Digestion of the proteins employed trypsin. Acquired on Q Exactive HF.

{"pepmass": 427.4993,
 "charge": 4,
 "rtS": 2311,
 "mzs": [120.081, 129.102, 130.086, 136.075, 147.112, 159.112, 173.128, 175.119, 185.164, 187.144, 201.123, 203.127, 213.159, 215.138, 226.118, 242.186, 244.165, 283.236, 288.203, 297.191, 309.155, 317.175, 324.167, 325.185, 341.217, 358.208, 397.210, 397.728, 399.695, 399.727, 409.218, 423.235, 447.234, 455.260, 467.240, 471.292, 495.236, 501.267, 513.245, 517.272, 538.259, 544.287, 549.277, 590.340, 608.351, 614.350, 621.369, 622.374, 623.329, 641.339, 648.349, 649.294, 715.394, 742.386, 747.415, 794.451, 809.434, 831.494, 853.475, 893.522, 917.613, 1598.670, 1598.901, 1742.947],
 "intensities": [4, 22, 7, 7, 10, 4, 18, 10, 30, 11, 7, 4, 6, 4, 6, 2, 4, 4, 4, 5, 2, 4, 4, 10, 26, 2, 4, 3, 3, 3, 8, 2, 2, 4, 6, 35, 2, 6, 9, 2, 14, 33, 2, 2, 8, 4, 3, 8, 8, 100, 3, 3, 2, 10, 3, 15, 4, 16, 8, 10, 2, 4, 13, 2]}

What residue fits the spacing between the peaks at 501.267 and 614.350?
Gap of 113.083 observed, consistent with residue mass 113.084 for leucine or isoleucine (L/I).

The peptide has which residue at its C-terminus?
Lysine (K)

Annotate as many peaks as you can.
y5 471.292
y1-H2O 129.102
y8 794.451
y9 893.522
y1 147.112
y6 608.351
y1-NH3 130.086
b5 501.267
y3²⁺ 159.112
b6 614.350
y8²⁺ 397.728
b7 715.394
b2 242.186

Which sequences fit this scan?
LKDSGITVVSVHPGAVK
Certainty: 99%
Close rivals: -